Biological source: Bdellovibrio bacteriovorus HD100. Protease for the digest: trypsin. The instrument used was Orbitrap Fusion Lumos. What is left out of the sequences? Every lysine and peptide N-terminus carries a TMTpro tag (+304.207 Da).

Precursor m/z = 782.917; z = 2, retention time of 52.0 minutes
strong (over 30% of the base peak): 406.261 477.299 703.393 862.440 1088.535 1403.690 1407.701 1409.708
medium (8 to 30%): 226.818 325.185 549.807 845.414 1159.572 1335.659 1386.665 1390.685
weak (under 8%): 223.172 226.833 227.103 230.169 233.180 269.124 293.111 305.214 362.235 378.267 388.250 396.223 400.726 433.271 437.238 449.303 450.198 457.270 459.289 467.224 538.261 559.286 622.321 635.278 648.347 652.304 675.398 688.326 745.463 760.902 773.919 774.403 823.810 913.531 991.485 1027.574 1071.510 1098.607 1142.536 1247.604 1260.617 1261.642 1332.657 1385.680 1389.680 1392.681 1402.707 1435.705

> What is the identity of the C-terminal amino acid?
Arginine (R).

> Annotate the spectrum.
467.224 [y3 +YER]; 538.261 [y4 +A]; 652.304 [y5 +N]; 862.440 [y7 +PL]; 991.485 [y8 +E]; 1088.535 [y9 +P]; 1159.572 [y10 +A]; 406.261 [b1 +T]; 477.299 [b2 +A]; 703.393 [b4 +PE]; 913.531 [b6 +PL]; 1027.574 [b7 +N]; 1098.607 [b8 +A]; 450.198 [y3-NH3]; 635.278 [y5-NH3]; 845.414 [y7-NH3]; 1071.510 [y9-NH3]; 1142.536 [y10-NH3]; 459.289 [b2-H2O]; 378.267 [a1]; 449.303 [a2]; 675.398 [a4]; 773.919 [prec-H2O++]; 774.403 [prec-NH3++]; 227.103 [internal-PE]; 293.111 [internal-YE]; 325.185 [internal-PLN]; 396.223 [internal-PLNA]; 437.238 [internal-PEPL]; 559.286 [internal-PLNAY]; 622.321 [internal-PEPLNA]; 688.326 [internal-PLNAYE]; 305.214 [intact tag]

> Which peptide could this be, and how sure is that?
1) TAPEPLNAYER: very high

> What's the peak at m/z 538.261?
The signal at m/z 538.261 is annotated y4: the last 4 residues (AYER), charge 1+.

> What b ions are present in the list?
b1, b2, b4, b6, b7 and b8.

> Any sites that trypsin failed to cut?
No.

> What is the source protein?
Efflux pump component MtrF (mtrF, Q6MHA6), residues 251 to 261.